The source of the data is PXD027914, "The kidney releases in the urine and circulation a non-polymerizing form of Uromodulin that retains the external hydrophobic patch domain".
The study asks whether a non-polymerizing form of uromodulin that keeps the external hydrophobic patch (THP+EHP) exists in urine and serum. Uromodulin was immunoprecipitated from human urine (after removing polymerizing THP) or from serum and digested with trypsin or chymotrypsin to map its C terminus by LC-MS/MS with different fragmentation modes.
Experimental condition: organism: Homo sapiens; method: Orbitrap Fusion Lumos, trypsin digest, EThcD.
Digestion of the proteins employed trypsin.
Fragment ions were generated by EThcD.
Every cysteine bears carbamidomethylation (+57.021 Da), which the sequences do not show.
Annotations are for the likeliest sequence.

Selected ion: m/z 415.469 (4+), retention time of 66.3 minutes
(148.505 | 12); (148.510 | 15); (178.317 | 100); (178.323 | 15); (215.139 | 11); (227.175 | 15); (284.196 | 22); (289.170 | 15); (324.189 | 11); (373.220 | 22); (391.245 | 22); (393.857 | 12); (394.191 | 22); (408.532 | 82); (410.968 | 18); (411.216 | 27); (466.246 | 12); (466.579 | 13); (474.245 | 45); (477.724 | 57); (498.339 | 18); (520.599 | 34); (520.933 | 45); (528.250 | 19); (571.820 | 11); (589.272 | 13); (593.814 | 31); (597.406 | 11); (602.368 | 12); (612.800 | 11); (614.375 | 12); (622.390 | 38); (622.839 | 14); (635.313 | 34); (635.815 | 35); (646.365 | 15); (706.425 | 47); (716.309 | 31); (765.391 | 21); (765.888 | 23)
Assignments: 466.246: y12+++, 520.599: y13+++ +Y, 391.245: z3 +FIK, 706.425: z6 +TLT, 593.814: z10++, 474.245: c4, 589.272: c5 +D, 477.724: c8++ +DLH, 528.250: c9++ +T, 635.313: c11++ +LT, 765.391: c13++ +FI, 410.968: precursor-H2O++++, 411.216: precursor-NH3++++, 466.579: y12+++ iso1, 520.933: y13+++ iso1, 635.815: c11++ iso1, 765.888: c13++ iso1
Candidates:
* VYGHDDLHTLTFIK (confident)
Share of listed intensity explained: 49% | Neutral mass: 1657.847 Da